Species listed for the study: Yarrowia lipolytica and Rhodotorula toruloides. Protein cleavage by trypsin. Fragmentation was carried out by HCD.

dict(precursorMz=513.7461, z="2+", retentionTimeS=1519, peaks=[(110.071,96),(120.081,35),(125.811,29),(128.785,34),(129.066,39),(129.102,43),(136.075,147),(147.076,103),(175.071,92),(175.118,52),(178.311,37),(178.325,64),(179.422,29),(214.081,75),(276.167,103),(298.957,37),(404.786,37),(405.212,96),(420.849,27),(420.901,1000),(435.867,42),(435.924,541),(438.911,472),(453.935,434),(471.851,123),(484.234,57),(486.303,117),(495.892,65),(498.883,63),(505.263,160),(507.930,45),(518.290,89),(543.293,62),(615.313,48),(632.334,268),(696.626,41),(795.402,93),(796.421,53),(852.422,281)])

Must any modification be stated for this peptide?
The answer is no.

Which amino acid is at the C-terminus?
Arginine (R).

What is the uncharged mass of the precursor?
The expression (m/z − 1.00728) × 2 evaluates to 1025.478 Da.

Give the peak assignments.
* 136.08 = immonium Y
* 147.08 = a2
* 175.07 = b2
* 175.12 = y1
* 214.08 = b3-H2O
* 276.17 = y2
* 405.21 = y3
* 518.29 = y4
* 615.31 = y5-NH3
* 632.33 = y5
* 795.40 = y6
* 852.42 = y7

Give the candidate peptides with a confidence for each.
SSGYNIETR, probability 0.99

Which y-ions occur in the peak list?
y1, y2, y3, y4, y5, y6 and y7.

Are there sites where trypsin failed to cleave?
It has none.

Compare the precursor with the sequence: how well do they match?
m/z calculated: 513.7462. Resulting error: -0.1 ppm.